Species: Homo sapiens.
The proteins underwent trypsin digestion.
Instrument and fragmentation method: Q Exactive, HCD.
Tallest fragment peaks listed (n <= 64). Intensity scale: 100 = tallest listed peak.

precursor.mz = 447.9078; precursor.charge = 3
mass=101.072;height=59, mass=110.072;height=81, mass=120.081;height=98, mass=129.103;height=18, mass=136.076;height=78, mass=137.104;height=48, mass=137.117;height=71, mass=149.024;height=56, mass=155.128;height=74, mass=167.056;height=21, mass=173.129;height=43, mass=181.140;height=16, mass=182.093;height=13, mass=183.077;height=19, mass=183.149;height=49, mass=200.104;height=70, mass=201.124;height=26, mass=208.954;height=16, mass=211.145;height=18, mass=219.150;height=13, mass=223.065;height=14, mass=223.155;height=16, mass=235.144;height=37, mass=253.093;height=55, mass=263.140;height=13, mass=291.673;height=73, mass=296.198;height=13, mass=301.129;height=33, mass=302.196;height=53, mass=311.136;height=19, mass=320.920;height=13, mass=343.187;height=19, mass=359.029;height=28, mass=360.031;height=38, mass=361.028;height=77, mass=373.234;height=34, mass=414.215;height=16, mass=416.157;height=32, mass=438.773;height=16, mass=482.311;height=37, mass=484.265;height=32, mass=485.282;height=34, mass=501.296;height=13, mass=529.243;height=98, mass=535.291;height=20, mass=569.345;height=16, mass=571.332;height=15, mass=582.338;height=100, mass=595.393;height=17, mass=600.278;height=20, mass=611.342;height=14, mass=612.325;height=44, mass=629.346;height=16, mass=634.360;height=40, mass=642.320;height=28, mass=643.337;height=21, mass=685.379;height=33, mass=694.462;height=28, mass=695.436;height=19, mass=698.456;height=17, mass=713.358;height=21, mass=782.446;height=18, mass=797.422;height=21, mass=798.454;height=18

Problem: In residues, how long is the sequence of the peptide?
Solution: A total of 11 residues.

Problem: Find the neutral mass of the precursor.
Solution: 1340.702 Da, which is the difference m/z − 1.00728 multiplied by 3.

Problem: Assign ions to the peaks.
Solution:
* 155.13 = y1
* 302.20 = y2
* 373.23 = y3
* 501.30 = y4
* 629.35 = y5
* 414.22 = b3
* 529.24 = b4
* 642.32 = b5
* 713.36 = b6
* 137.12 = y1-H2O
* 484.27 = y4-NH3
* 612.33 = y5-NH3
* 416.16 = int(YHD)
* 101.07 = imm Q
* 110.07 = imm H
* 120.08 = imm F
* 136.08 = imm Y

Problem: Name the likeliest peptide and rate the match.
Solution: LYHDIAQQAFK[+8.0142] [very high, 99%]

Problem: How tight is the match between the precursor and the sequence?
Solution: The theoretical m/z is 447.9062, which gives an error of +3.5 ppm.

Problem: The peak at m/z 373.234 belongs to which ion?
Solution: Identity of m/z 373.234: y3 - the last 3 residues (AFK), charge 1+.

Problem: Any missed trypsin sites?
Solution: No, none.